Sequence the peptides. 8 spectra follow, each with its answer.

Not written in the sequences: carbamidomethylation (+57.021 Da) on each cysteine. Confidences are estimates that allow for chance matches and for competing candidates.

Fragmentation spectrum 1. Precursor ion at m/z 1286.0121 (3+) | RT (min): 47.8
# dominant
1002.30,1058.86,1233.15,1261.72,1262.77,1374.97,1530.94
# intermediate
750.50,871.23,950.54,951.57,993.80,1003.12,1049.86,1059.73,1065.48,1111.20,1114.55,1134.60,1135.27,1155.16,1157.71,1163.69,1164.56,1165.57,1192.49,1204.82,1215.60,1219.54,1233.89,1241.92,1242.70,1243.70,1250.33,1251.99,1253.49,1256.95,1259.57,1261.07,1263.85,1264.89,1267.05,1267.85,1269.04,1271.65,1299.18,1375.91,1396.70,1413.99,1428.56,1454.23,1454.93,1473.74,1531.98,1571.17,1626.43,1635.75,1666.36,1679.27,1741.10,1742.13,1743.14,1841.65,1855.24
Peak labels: y6 = 750.50 | y8 = 950.54 | y9 = 1065.48 | y10 = 1164.56 | y11 = 1261.72 | y12 = 1374.97 | y13 = 1473.74 | y16 = 1741.10 | y16^2 = 871.23 | y26^2 = 1413.99 | y31^3 = 1111.20 | y34^3 = 1215.60 | b19^2 = 1002.30 | b20^2 = 1058.86 | b22^2 = 1163.69 | b23^2 = 1192.49 | b24^2 = 1241.92 | b27^2 = 1396.70 | b28^2 = 1454.23 | b31^2 = 1635.75 | b32^2 = 1679.27 | b35^2 = 1841.65 | b14-17 = 1454.93 | b20-18^2 = 1049.86 | b31-18^2 = 1626.43 | y14 or y28^2 = 1530.94 | y8 M+1 = 951.57 | y10 M+1 = 1165.57 | y11 M+1 = 1262.77 | y12 M+1 = 1375.91 | y16 M+1 = 1742.13
Peptide matches:
* LVANKGRGYALAEQNNTSDLPIGVIPVDSLYSPVER (0.90)
Molecular formula: C170H275N47O55; Bond coverage: 16 of 35; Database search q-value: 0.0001

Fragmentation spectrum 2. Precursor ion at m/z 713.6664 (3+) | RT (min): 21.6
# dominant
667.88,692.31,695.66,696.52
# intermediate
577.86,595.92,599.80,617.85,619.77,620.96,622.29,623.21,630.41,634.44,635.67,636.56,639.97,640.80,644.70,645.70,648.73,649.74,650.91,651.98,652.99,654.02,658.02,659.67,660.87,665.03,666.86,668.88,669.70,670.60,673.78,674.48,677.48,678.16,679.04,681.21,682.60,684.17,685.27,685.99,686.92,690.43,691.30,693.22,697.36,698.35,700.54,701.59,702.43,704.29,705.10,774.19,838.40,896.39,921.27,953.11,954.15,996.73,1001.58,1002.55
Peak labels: y11^2 = 650.91 | y16^2 = 953.11
Peptide matches:
* FSNDEM[Oxidation]VTM[Oxidation]EKVIEHAAR (0.90)
Molecular formula: C89H143N25O32S2; Bond coverage: 2 of 17; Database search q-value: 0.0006

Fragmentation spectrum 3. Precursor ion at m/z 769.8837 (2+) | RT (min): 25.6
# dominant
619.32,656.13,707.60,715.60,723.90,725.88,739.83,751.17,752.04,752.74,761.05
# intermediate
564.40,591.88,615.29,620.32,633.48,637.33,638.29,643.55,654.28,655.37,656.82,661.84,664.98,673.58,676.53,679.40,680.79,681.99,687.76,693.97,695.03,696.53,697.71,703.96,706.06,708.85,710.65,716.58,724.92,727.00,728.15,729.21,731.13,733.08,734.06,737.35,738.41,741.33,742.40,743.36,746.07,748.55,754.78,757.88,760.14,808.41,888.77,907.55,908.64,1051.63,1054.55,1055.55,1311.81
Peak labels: y4 = 564.40 | y5 = 679.40 | y6 = 808.41 | y7 = 907.55 | y8 = 1054.55 | y9^2 = 591.88 | y10 = 1311.81 | y10^2 = 656.13 | b5-17 = 615.29 | precursor-18^2 = 761.05 | y7 M+1 = 908.64 | y8 M+1 = 1055.55
Peptide matches:
* VQEQFVEDFNRK (0.90)
Molecular formula: C68H103N19O22; Bond coverage: 7 of 11; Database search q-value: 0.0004

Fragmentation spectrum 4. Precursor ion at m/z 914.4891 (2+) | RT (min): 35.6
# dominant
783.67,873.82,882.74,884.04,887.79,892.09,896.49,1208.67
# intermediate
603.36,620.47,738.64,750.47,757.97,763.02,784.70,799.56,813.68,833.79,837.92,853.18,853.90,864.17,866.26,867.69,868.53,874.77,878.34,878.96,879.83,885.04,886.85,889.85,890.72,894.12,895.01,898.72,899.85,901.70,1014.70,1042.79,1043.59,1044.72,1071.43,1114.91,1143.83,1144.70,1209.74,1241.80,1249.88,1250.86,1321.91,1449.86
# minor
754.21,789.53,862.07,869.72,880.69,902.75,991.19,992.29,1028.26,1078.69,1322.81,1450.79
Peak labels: y6 = 750.47 | y10 = 1208.67 | y11 = 1321.91 | b5 = 620.47 | b9 = 1078.69 | y5 or b5-17 = 603.36 | y10 M+1 = 1209.74 | y11 M+1 = 1322.81
Peptide matches:
* SYKQLPM[Oxidation]TLFQIQSK (0.90)
Molecular formula: C83H134N20O24S; Bond coverage: 3 of 14; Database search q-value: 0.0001

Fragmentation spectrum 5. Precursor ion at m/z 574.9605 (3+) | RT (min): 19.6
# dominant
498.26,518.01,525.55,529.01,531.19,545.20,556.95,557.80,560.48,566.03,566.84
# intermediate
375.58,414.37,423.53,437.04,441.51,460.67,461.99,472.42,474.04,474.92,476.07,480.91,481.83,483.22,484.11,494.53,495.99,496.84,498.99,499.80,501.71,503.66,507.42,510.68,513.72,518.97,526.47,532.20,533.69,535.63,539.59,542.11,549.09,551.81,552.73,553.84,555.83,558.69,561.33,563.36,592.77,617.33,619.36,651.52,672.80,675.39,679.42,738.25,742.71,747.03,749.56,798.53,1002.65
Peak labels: y5 = 531.19 | y7 = 749.56 | y7^2 = 375.58 | y10^2 = 553.84 | y13^2 = 747.03 | y13^3 = 498.26 | b5 = 617.33 | y5 M+1 = 532.20
Peptide matches:
* TETREVEEAFAKGQK (0.90)
Molecular formula: C73H119N21O27; Bond coverage: 4 of 14; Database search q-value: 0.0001

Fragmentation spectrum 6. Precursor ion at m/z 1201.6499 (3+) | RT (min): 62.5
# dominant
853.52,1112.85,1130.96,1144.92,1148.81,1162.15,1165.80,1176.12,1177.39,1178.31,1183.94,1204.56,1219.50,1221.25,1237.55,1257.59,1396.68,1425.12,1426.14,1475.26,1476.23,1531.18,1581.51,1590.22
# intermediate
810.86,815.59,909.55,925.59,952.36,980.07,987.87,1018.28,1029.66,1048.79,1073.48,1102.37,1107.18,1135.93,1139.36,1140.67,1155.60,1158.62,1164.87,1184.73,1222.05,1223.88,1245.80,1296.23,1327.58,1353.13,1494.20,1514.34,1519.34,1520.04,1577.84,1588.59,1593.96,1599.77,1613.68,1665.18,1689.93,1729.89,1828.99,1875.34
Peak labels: y17^2 = 909.55 | y19^2 = 987.87 | y22^2 = 1158.62 | y24^2 = 1296.23 | y25^2 = 1353.13 | y26^2 = 1396.68 | y27^2 = 1425.12 | y29^2 = 1531.18 | y30^2 = 1588.59 | y33^3 = 1178.31
Peptide matches:
* ALDKDIVGSIEFLEVVGLQGSTYLLKGPNGENVK (0.90)
Molecular formula: C162H264N40O52; Bond coverage: 10 of 33; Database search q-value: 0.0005

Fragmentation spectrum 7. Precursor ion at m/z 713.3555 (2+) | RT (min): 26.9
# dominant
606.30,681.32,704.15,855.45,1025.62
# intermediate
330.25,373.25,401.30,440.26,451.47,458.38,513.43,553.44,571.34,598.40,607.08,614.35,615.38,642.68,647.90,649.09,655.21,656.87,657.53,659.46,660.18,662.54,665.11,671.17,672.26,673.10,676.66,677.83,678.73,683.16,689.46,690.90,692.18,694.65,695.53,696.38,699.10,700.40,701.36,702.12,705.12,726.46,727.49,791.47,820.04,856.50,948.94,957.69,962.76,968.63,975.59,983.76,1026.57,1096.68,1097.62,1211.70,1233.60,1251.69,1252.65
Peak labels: y3 = 451.47 | y4 = 598.40 | y5 = 726.46 | y6 = 855.45 | y7 = 968.63 | y8 = 1025.62 | y8^2 = 513.43 | y9 = 1096.68 | y10 = 1211.70 | y10^2 = 606.30 | y11^2 = 656.87 | b3 = 330.25 | b4 = 401.30 | b5 = 458.38 | b6 = 571.34 | b7 = 700.40 | b9 = 975.59 | b11 = 1251.69 | b5-18 = 440.26 | b6-18 = 553.44 | b11-18 = 1233.60 | a4 = 373.25 | precursor-18^2 = 704.15 | y5 M+1 = 727.49 | y6 M+1 = 856.50 | y8 M+1 = 1026.57 | y9 M+1 = 1097.62
Peptide matches:
* ITDAGIEQM[Oxidation]YIR (0.99)
Molecular formula: C61H100N16O21S; Bond coverage: 10 of 11; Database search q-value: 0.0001

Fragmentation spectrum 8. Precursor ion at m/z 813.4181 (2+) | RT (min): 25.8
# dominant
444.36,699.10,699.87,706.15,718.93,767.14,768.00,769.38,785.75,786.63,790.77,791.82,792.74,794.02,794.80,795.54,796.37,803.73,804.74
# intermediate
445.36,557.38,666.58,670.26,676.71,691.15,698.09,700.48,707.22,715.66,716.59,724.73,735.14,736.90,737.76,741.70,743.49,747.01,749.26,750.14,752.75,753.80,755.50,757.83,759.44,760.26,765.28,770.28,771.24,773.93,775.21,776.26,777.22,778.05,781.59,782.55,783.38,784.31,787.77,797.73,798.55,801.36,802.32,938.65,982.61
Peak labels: y7 = 938.65 | y11^2 = 706.15 | b4 = 444.36 | b6-18 = 670.26 | precursor-18^2 = 804.74 | b4 M+1 = 445.36
Peptide matches:
* SKNNEDFFKQLQK (0.90)
Molecular formula: C72H112N20O23; Bond coverage: 3 of 12; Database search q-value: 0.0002

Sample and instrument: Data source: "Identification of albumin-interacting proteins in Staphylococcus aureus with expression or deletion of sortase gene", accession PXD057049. The sample originates from Staphylococcus aureus. Sample details: genotype: wild type; treatment: albumin bait; extract: albumin pull-down. The peptides result from digestion with trypsin. Fragmentation by CID; spectra measured on LTQ Orbitrap Elite. Fragment m/z values are accurate only to about 0.5.